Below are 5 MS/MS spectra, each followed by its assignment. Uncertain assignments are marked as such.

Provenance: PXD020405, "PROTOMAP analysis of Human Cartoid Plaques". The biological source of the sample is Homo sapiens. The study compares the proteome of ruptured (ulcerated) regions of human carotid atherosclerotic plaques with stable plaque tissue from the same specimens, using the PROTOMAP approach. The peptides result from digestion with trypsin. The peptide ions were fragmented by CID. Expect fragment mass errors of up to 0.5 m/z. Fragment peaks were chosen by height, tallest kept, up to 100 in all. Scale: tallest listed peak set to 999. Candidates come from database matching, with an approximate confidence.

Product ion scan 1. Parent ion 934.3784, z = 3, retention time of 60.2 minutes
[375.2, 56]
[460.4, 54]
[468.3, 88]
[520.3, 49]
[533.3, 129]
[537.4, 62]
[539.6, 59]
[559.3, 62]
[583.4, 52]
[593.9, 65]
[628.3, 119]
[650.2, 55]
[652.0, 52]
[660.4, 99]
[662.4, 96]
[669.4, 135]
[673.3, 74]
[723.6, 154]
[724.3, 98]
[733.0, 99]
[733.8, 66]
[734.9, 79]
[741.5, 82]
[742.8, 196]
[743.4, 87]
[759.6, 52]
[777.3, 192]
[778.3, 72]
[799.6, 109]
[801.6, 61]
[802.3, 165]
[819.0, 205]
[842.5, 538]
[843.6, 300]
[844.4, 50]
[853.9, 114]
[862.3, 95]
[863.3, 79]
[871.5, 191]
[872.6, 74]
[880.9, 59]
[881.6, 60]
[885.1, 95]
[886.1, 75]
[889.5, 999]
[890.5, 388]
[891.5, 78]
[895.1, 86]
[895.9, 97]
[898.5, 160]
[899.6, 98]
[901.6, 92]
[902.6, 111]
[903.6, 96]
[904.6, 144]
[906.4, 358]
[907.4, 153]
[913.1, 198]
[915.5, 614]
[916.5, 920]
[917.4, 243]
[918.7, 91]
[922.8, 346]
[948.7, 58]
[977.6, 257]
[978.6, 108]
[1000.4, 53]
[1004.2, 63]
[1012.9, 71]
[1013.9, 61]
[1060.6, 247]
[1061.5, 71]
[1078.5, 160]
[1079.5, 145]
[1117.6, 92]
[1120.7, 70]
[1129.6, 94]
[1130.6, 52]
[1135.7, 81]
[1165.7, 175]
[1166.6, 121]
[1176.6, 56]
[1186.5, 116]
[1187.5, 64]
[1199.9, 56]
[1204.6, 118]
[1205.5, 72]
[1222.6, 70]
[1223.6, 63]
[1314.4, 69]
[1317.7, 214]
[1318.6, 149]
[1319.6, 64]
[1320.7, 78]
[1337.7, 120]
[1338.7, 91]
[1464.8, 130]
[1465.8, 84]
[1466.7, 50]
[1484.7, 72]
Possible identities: {"REEEEEEEGSIM[Oxidation]N[Deamidated]GSTAEDEEQTR": 0.90}
Mods: oxidation on M12 and deamidation on N13; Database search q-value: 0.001; Species: Homo sapiens
Assignments:
533.3: y4
662.4: y5
777.3: y6
906.4: y7
977.6: y8
1078.5: y9
1165.7: y10
583.4: y10²⁺
1222.6: y11
1337.7: y12
669.4: y12²⁺
1484.7: y13
742.8: y13²⁺
799.6: y14²⁺
842.5: y15²⁺
871.5: y16²⁺
1000.4: y18²⁺
1129.6: y20²⁺
673.3: b5
802.3: b6
1117.6: b9
559.3: b9²⁺
1204.6: b10
1317.7: b11
1464.8: b12
733.0: b12²⁺
819.0: b14²⁺
913.1: b16²⁺
948.7: b17²⁺
1012.9: b18²⁺
889.5: y7-NH3
1186.5: b10-H2O
1060.6: b8 or y9-H2O
778.3: y6 iso1
890.5: y7-NH3 iso1
907.4: y7 iso1
978.6: y8 iso1
1166.6: y10 iso1
1223.6: y11 iso1
1318.6: b11 iso1
1338.7: y12 iso1
1465.8: b12 iso1

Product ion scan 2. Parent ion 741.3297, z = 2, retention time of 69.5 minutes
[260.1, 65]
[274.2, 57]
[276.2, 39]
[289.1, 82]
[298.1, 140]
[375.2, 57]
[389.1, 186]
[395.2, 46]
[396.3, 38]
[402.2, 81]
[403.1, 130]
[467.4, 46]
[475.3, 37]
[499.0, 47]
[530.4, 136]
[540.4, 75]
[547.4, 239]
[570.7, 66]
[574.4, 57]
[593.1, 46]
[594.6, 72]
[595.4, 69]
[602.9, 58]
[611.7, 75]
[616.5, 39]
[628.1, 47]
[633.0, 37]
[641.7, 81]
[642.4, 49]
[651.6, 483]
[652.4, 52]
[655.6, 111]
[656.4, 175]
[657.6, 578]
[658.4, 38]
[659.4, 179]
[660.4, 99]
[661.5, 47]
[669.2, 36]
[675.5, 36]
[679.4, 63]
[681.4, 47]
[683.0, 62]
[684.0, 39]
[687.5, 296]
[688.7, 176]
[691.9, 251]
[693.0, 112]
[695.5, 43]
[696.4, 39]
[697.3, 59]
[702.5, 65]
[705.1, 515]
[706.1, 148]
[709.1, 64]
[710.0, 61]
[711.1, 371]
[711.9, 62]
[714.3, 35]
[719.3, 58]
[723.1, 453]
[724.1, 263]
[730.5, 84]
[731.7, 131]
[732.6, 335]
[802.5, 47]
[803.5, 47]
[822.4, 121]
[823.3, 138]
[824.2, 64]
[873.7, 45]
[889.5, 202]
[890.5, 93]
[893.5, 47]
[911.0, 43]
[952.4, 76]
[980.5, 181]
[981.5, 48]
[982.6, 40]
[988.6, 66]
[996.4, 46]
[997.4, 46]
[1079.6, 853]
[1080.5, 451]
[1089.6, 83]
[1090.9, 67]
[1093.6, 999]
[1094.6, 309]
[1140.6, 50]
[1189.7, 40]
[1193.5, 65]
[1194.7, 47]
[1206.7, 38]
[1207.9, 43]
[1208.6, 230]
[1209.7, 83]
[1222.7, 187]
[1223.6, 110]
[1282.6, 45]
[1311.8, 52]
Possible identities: {"VC[Carbamidomethyl]EPC[Propionamide]YEQLNR": 0.90}
Mods: carbamidomethylation on C2 and propionamide on C5; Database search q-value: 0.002; Species: Homo sapiens
Assignments:
289.1: y2
402.2: y3
530.4: y4
659.4: y5
822.4: y6
996.4: y7
1093.6: y8
547.4: y8²⁺
1222.7: y9
691.9: y10²⁺
260.1: b2
389.1: b3
823.3: b6
952.4: b7
1193.5: b9
732.6: prec-H2O²⁺
824.2: b6 iso1
1094.6: y8 iso1
1194.7: b9 iso1
1223.6: y9 iso1

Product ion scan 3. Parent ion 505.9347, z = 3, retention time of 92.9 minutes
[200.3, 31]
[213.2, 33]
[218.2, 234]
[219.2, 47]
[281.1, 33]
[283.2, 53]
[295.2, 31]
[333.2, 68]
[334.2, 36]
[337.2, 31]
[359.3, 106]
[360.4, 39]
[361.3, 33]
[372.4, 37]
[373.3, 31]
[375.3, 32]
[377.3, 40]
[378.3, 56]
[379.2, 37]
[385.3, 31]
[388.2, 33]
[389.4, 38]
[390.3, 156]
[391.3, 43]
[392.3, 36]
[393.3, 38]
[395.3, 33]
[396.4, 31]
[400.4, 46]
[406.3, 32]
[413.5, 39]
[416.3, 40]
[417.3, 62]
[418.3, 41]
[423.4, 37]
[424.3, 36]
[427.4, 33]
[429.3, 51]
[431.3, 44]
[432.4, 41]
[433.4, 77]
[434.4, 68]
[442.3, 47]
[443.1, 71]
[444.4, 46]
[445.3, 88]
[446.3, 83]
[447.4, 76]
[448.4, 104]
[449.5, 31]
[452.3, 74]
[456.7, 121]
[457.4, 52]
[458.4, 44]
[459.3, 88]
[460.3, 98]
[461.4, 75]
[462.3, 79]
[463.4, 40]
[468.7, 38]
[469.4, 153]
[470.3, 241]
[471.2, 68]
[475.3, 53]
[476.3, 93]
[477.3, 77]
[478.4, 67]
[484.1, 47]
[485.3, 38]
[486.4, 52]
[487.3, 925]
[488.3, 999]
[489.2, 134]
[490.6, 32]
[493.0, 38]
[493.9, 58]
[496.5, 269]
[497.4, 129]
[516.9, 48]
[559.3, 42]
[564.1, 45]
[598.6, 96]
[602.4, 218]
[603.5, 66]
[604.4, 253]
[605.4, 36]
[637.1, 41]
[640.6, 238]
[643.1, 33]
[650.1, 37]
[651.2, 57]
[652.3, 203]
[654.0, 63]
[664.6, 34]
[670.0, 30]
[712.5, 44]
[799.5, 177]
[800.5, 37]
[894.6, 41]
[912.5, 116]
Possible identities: {"LVSIGAEEIVDGN[Deamidated]AK": 0.98}
Mods: deamidation on N13; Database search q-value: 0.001; Species: Homo sapiens
Assignments:
218.2: y2
333.2: y3
390.3: y4
604.4: y6
359.3: y7²⁺
488.3: y9²⁺
652.3: y13²⁺
213.2: b2
470.3: b5
799.5: b8
912.5: b9
456.7: b9²⁺
487.3: y5-H2O
395.3: b4-H2O
391.3: y4 iso1
471.2: b5 iso1
605.4: y6 iso1
800.5: b8 iso1

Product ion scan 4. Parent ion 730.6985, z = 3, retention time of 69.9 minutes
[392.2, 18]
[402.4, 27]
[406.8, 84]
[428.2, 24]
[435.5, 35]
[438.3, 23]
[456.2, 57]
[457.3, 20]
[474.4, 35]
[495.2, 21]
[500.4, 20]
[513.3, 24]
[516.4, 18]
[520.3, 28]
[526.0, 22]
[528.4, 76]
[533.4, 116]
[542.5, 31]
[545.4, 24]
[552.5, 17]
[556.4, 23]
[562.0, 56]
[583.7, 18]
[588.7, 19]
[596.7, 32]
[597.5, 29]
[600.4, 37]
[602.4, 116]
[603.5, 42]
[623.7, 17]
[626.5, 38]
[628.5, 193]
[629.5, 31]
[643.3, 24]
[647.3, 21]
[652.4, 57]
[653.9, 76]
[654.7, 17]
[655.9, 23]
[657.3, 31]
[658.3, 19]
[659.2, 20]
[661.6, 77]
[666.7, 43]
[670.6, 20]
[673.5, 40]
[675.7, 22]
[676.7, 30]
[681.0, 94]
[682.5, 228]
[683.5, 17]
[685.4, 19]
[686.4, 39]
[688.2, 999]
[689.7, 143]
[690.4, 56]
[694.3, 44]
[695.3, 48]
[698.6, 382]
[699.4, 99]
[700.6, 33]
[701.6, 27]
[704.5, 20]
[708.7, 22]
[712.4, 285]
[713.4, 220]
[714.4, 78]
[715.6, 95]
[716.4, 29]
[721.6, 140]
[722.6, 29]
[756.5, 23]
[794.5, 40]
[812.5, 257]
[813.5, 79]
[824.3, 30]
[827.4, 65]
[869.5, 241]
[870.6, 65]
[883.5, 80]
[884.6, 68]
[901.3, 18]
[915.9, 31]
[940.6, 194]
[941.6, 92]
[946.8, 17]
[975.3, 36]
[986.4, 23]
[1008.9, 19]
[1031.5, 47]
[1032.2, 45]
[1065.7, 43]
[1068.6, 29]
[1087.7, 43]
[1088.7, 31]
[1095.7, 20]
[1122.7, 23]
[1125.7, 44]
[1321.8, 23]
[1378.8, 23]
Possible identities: {"GAP[Oxidation]GKDGEVGPSGPVGPP[Oxidation]GLAGER": 0.60, "GAP[Oxidation]GKDGEVGPSGPVGP[Oxidation]PGLAGER": 0.05}
The site of the modification is ambiguous.
Assignments (best match):
545.4: y5
602.4: y6
715.6: y7
812.5: y8
406.8: y8²⁺
869.5: y9
1065.7: y11
533.4: y11²⁺
1122.7: y12
562.0: y12²⁺
653.9: y14²⁺
682.5: y15²⁺
688.2: y22³⁺
827.4: b9
1068.6: b12
1125.7: b13
1321.8: b15
1378.8: b16
689.7: b16²⁺
794.5: y8-H2O
681.0: b16-H2O²⁺
603.5: y6 iso1
716.4: y7 iso1
813.5: y8 iso1
870.6: y9 iso1

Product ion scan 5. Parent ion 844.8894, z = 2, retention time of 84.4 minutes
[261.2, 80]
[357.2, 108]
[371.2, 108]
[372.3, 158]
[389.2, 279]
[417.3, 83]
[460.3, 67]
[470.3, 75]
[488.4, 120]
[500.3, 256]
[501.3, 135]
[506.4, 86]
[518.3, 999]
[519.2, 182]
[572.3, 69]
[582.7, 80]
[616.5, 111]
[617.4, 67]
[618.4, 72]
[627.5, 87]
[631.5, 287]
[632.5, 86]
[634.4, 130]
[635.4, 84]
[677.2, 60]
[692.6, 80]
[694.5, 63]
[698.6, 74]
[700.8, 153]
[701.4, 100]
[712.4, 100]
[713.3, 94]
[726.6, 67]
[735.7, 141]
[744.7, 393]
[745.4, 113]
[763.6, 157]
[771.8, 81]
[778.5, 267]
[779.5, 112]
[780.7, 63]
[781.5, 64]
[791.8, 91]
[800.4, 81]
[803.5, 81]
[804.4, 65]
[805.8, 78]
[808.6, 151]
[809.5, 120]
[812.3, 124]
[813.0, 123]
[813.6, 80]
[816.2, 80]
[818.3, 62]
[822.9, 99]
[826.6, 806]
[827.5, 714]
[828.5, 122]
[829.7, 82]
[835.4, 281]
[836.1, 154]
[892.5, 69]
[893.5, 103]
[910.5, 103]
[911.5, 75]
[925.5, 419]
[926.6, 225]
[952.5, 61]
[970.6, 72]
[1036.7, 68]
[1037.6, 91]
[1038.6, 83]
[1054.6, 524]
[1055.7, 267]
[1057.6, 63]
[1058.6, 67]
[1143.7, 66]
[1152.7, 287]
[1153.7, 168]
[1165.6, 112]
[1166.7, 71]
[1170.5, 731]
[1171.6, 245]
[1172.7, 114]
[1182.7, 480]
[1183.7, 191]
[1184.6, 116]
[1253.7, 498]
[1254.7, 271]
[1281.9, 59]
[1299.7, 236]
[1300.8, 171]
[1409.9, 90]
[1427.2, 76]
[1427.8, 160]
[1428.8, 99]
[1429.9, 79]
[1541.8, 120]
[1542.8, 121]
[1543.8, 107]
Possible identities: {"AESFAQEM[Oxidation]FIEQNK selected as M+1": 0.99}
Mods: oxidation on M8; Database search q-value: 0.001; Species: Homo sapiens
Assignments:
261.2: y2
389.2: y3
518.3: y4
631.5: y5
778.5: y6
925.5: y7
1054.6: y8
1182.7: y9
1253.7: y10
627.5: y10²⁺
744.7: y12²⁺
506.4: b5
634.4: b6
763.6: b7
910.5: b8
1057.6: b9
1170.5: b10
1299.7: b11
1427.8: b12
1541.8: b13
371.2: y3-H2O
372.3: y3-NH3
500.3: y4-H2O
1036.7: y8-H2O
618.4: y10-H2O²⁺
417.3: b4-H2O
488.4: b5-H2O
745.4: b7-H2O
892.5: b8-H2O
893.5: b8-NH3
1152.7: b10-H2O
835.4: prec-H2O²⁺
519.2: y4 iso1
632.5: y5 iso1
779.5: y6 iso1
911.5: b8 iso1
926.6: y7 iso1
1055.7: y8 iso1
1153.7: b10-H2O iso1
1171.6: b10 iso1
1183.7: y9 iso1
1254.7: y10 iso1
1300.8: b11 iso1
1428.8: b12 iso1
1542.8: b13 iso1